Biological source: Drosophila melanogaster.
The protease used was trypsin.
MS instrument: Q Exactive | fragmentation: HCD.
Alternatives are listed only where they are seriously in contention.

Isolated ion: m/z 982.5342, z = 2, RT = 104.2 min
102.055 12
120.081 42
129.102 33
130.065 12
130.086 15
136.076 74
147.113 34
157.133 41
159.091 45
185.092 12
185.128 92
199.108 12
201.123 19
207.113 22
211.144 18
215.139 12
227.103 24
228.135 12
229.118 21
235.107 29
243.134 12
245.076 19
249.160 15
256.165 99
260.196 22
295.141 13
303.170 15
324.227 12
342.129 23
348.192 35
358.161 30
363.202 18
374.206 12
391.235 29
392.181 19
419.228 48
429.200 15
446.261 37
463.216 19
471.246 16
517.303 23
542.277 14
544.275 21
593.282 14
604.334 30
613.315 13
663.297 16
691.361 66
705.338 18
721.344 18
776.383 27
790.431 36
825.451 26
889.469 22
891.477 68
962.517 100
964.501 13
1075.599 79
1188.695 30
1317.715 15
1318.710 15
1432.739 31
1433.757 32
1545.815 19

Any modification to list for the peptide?
Yes. Modification entry: deamidation on N6.

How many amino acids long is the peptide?
A total of 19 residues.

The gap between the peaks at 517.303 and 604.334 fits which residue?
The gap comes to 87.031. The residue that fits is serine (S), residue mass 87.032.

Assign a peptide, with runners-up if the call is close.
AIAYLN[Deamidated]ELLATVSSAGEIK
Estimated probability: 95%
Next best: none

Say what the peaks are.
962.517: y10, 256.165: b3, 185.128: b2, 1075.599: y11, 136.076: immonium Y, 891.477: y9, 691.361: y7, 419.228: b4, 157.133: a2, 446.261: y4, 790.431: y8, 348.192: int IAY, 147.113: y1, 129.102: y1-H2O, 1432.739: y14, 358.161: int LN[Deamidated]E, 604.334: y6, 391.235: a4, 235.107: int AY, 776.383: b7, 517.303: y5, 260.196: y2, 889.469: b8, 207.113: int AY-CO, 229.118: int LN[Deamidated], 463.216: int AYLN[Deamidated], 245.076: int N[Deamidated]E, 201.123: int TV, 392.181: int YLN[Deamidated], 471.246: int LN[Deamidated]EL, 130.086: y1-NH3, 1318.710: y13 M+1, 1317.715: y13, 102.055: immonium E, 243.134: int EL, 215.139: int EL-CO